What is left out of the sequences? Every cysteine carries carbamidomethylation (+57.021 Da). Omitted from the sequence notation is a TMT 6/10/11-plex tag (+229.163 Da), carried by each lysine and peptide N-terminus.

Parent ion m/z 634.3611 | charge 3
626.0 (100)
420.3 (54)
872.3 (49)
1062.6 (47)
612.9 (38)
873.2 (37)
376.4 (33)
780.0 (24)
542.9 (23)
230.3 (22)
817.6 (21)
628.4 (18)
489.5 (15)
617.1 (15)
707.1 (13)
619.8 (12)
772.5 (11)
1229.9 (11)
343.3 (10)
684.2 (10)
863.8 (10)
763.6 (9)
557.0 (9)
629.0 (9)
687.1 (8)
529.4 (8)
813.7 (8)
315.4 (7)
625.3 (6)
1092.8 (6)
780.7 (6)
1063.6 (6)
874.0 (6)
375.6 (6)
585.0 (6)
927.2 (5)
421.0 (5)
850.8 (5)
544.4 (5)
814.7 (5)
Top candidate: IGEGFLTDLSQLK, carrying a sodium ion in place of a proton (+21.982 Da) at an undetermined site
Confidence in the match: very likely, 90%
Protein: Glycogen phosphorylase, brain form (Pygb, Q8CI94) | Species: Mus musculus
Fragment assignments:
a1: 315.4
b1: 343.3
y1: 376.4
y2: 489.5
b3: 529.4
b8++: 542.9
y8++: 585.0
precursor-H2O+++: 628.4
y10++: 687.1
b11++: 707.1
b12++: 763.6
y12++: 780.0
y5: 817.6

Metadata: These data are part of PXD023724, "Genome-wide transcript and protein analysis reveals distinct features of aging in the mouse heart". The biological material was derived from Mus musculus. Whole hearts lysed in SDS buffer, reduced/alkylated, methanol/chloroform precipitated, Lys-C/trypsin digested, TMT 10-plex labelled, basic reversed-phase fractionated into 24 fractions, LC-MS/MS on Orbitrap Fusion. Conditions of this sample: strain: Diversity Outbred; material: heart; mixed in run: 10 mice of ages 6, 12 and 18 months, both sexes. For digestion, trypsin was used. Spectra were acquired by CID fragmentation; the instrument was Orbitrap Fusion. The fragment scans are low resolution (about ±0.5 m/z).